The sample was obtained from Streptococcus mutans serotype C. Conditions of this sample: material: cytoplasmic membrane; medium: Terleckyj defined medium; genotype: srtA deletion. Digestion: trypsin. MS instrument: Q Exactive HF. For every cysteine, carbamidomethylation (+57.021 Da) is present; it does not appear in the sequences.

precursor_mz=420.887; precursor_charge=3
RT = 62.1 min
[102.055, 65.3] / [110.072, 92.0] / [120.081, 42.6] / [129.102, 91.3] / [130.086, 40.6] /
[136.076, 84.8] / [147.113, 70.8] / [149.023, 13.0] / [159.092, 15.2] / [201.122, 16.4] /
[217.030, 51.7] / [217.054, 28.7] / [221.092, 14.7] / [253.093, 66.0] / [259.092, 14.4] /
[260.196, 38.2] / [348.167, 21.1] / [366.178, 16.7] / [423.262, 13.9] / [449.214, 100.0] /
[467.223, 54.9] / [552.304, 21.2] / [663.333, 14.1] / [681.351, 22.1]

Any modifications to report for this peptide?
No modifications to list.

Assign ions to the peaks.
147.11 y1+ +K, 260.20 y2+ +L, 423.26 y3+ +Y, 552.30 y4+ +E, 681.35 y5+ +E, 253.09 b2+ +HD, 366.18 b3+ +L, 467.22 b4+ +T, 129.10 y1-H2O+, 130.09 y1-NH3+, 663.33 y5-H2O+, 348.17 b3-H2O+, 449.21 b4-H2O+, 259.09 internal EE, 102.06 imm(E), 110.07 imm(H), 136.08 imm(Y)

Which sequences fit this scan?
1) HDLTLEEYLK	high